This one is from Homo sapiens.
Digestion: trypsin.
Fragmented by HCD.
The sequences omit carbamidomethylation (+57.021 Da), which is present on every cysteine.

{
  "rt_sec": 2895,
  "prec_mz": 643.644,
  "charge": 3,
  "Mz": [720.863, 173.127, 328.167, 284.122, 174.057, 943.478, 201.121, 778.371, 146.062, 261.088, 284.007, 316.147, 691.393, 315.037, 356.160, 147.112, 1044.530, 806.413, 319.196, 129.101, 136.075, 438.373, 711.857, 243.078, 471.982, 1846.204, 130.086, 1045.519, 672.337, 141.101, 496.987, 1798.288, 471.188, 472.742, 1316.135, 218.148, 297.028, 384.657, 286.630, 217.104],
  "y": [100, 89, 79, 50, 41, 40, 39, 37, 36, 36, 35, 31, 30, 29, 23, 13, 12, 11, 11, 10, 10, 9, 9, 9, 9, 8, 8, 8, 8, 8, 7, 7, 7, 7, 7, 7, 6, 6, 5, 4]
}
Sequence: [Acetyl]-MSLDPADLTHDTTGLTAK
Reliability: high
PTMs: acetylation on the N-terminus; Monoisotopic mass: 1927.9197 Da; Matched intensity: 63%; Bond coverage: 12 of 17; Source protein: Neudesin (NENF, Q9UMX5); Protein positions: 103-120; Neutral mass: 1927.910 Da; Order not shown by the fragments: A6-L8, T12-L15
Explained peaks: y1-H2O 129.10 | y1-NH3 130.09 | a1 146.06 | y1 147.11 | b1 174.06 | y2-NH3 201.12 | y2 218.15 | b2-H2O 243.08 | b2 261.09 | int. DPA 284.12 | int. SLD 316.15 | y3 319.20 | b3-H2O 356.16 | b4-H2O 471.19 | y13^2 672.34 | y7 691.39 | y14-H2O^2 711.86 | y14^2 720.86 | y15^2 778.37 | y8 806.41 | y9 943.48 | y10 1044.53